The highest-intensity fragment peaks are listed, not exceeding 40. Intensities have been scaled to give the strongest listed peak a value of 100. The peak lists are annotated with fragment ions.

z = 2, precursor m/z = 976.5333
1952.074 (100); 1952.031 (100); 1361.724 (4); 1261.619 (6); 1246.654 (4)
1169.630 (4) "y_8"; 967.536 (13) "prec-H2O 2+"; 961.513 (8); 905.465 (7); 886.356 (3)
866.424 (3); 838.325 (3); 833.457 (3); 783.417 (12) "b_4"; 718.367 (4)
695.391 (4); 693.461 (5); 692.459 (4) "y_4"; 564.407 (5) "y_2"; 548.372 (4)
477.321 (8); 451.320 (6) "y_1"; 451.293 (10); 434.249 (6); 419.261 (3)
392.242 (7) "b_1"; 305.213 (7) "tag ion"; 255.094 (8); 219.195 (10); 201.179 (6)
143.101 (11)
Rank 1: [+304.2054]-SIYDQYGEAGLK[+304.2054] - probable, 90%
Chemical formula: C74[13C]14H138N20[15N]2O27; Calculated mass: 1951.0512 Da; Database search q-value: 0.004; Neutral mass: 1951.052 Da

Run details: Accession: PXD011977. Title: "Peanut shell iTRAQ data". The sample is from Arachis hypogaea. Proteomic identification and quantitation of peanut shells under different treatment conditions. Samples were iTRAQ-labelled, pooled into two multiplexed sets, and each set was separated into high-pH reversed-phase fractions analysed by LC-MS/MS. The proteins had been digested by trypsin. The mass spectrometer was TripleTOF 5600.